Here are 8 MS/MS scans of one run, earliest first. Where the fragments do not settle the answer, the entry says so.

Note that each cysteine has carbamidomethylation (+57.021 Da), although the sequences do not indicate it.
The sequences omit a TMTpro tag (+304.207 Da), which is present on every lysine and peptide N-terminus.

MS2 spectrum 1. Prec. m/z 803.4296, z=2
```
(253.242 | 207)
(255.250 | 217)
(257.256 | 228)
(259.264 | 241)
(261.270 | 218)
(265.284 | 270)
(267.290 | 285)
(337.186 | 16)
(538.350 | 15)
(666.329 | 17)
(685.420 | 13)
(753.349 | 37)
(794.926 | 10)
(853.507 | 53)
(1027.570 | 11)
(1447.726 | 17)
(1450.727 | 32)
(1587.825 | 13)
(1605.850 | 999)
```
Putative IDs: {"NCSSPAFSK": "90%"}
Elemental formula: C57[13C]14H114N14[15N]4O21S
Assignments: 538.350 is y2 +SK, 685.420 is y3 +F, 853.507 is y5 +PA, 1027.570 is y7 +SS, 753.349 is b4, 1605.850 is p

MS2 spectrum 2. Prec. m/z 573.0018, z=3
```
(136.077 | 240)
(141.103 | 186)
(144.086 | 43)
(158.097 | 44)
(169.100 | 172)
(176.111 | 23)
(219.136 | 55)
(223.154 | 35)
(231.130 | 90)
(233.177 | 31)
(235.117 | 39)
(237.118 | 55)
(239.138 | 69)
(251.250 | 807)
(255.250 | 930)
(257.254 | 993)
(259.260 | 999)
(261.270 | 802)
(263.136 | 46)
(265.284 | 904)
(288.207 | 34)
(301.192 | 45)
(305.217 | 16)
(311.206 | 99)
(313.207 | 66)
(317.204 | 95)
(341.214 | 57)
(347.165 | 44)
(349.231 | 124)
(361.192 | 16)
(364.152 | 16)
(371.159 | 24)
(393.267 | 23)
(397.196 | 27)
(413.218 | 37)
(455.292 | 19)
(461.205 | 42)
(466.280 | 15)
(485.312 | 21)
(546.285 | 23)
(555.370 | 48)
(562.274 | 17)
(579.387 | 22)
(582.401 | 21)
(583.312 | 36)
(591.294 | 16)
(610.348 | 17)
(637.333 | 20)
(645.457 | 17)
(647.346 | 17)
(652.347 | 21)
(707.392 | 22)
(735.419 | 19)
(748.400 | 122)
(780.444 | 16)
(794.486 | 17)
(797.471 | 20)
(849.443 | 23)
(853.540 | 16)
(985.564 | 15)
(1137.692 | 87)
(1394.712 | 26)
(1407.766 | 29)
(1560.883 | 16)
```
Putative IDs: {"KMTPAYEIR": "90%"}
Elemental formula: C65[13C]14H131N15[15N]4O20S
Assignments: 288.207 is y2 +IR, 748.400 is y6, 849.443 is y7 +T, 485.312 is b3^2+ +KMT, 1137.692 is b5 +PA, 136.077 is immonium Y, 305.217 is intact tag

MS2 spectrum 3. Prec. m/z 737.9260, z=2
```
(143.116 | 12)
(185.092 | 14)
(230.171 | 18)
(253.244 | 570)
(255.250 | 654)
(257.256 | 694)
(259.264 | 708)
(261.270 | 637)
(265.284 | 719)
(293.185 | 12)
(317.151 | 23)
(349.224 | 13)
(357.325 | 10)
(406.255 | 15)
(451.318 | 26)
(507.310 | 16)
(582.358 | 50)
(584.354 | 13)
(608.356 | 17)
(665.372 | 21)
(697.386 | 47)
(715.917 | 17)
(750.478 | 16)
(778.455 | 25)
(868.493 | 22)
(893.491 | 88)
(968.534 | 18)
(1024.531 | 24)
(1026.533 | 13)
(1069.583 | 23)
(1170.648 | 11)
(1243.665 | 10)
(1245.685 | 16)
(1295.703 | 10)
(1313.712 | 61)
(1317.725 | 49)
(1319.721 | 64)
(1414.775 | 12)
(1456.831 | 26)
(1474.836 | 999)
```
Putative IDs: {"TTTGLDMK": "90%"}
Elemental formula: C51[13C]14H113N11[15N]4O20S
Assignments: 451.318 is y1 +K, 582.358 is y2 +M, 697.386 is y3 +D, 968.534 is y6 +TGL, 1069.583 is y7 +T, 406.255 is b1 +T, 507.310 is b2 +T, 608.356 is b3 +T, 665.372 is b4 +G, 778.455 is b5 +L, 893.491 is b6 +D, 1024.531 is b7 +M, 1474.836 is p

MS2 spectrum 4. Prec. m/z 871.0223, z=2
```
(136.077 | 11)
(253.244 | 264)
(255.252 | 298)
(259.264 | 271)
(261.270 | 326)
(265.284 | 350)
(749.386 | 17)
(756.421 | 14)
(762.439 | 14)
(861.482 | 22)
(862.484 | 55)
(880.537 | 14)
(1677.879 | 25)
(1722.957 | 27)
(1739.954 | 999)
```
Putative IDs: {"EVQTVTSIQK": "60%", "anything else": "40%"}
Assignments: 880.537 is y5, 762.439 is b4

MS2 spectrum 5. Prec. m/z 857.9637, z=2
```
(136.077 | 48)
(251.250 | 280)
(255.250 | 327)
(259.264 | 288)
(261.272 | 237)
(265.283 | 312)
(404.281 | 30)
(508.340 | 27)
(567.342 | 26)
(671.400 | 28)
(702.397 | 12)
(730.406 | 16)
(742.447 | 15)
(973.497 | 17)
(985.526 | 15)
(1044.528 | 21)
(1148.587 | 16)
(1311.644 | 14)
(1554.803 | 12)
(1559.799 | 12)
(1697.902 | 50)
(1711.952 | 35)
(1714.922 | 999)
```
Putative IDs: {"VYYENAYGK": "90%"}
Elemental formula: C68[13C]14H121N13[15N]4O22
Assignments: 508.340 is y2 +GK, 671.400 is y3 +Y, 742.447 is y4 +A, 985.526 is y6 +EN, 1148.587 is y7 +Y, 1311.644 is y8 +Y, 404.281 is b1 +V, 567.342 is b2 +Y, 730.406 is b3 +Y, 973.497 is b5 +EN, 1044.528 is b6 +A, 1714.922 is p, 136.077 is immonium Y

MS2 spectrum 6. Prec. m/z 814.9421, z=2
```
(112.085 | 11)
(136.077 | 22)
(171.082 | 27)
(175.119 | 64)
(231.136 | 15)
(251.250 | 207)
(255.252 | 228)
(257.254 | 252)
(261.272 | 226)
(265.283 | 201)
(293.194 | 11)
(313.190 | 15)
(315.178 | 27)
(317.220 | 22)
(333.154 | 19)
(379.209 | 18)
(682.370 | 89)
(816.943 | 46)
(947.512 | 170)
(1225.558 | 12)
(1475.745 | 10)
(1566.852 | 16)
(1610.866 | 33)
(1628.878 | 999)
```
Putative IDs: {"VYDPSTSTLSVR": "60%", "anything else": "40%"}
Assignments: 175.119 is y1 +R, 947.512 is y9, 682.370 is b3 +VYD, 1628.878 is p, 136.077 is immonium Y

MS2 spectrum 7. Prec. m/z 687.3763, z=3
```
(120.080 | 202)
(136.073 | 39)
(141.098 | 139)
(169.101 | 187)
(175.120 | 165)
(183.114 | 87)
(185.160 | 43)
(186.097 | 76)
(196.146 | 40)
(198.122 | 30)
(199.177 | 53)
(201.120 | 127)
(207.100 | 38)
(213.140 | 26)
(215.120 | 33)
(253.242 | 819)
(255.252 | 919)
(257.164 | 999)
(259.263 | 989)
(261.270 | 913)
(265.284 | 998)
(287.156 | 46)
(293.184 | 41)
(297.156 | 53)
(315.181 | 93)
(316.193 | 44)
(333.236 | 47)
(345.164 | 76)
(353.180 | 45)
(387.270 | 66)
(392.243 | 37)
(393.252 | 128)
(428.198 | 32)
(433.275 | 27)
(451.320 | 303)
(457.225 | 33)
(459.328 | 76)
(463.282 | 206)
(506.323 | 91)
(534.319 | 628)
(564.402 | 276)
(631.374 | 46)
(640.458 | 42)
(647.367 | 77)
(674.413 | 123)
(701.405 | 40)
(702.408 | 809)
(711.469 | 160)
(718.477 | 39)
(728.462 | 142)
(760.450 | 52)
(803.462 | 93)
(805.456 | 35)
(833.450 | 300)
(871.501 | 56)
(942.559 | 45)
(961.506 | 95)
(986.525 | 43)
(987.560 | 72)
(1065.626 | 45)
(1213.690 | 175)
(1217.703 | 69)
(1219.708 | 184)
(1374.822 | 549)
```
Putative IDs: {"SAAPAMQLDCFIK": "99%"}
Elemental formula: C79[13C]14H152N18[15N]4O25S2
Assignments: 451.320 is y1 +K, 564.402 is y2 +I, 711.469 is y3 +F, 871.501 is y4 +C, 986.525 is y5 +D, 392.243 is b1 +S, 463.282 is b2 +A, 534.319 is b3 +A, 631.374 is b4 +P, 702.408 is b5 +A, 833.450 is b6 +M, 961.506 is b7 +Q, 506.323 is a3, 674.413 is a5, 805.456 is a6, 428.198 is internal PAMQ, 120.080 is immonium F
Looks chimeric with: QVDLIDLVR [z=2] - 175.120 is y1, 387.270 is y3, 647.367 is b3, 728.462 is y6, 760.450 is b4, 942.559 is y8

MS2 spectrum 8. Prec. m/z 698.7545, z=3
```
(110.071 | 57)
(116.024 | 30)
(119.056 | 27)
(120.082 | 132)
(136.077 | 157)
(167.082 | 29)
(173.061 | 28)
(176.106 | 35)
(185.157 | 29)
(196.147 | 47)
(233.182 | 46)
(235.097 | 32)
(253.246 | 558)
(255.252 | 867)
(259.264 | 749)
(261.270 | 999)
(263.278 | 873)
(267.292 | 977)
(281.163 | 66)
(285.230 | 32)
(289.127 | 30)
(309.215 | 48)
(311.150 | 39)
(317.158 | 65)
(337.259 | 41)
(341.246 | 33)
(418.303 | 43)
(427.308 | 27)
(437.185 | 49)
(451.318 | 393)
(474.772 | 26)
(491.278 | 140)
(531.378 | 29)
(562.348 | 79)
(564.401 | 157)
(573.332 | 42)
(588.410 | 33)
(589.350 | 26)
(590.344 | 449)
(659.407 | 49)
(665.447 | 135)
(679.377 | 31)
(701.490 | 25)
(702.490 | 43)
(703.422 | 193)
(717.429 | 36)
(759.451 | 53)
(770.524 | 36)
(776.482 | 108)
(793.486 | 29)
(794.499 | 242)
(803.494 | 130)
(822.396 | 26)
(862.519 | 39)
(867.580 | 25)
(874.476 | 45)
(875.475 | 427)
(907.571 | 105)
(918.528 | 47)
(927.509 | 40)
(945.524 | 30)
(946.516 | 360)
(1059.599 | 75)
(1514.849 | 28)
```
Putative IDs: {"GEVLGDALQLETLK": "90%"}
Elemental formula: C81[13C]14H162N18[15N]4O29
Assignments: 451.318 is y1 +K, 564.401 is y2 +L, 665.447 is y3 +T, 794.499 is y4 +E, 907.571 is y5 +L, 491.278 is b2 +GE, 590.344 is b3 +V, 703.422 is b4 +L, 875.475 is b6 +GD, 946.516 is b7 +A, 1059.599 is b8 +L, 776.482 is y4-18, 793.486 is y12-18^2+, 562.348 is a3

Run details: Sample species: Cricetulus griseus. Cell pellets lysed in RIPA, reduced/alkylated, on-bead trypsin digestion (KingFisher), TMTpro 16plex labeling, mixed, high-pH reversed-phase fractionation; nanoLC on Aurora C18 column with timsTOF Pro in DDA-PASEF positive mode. Sample details: run type: fraction series; strain: CHO-K1 GS; material: cells; extract: tryptic peptides, high pH reversed-phase fraction; fraction: fraction 3. Enzyme: trypsin. Instrument of acquisition: timsTOF Pro.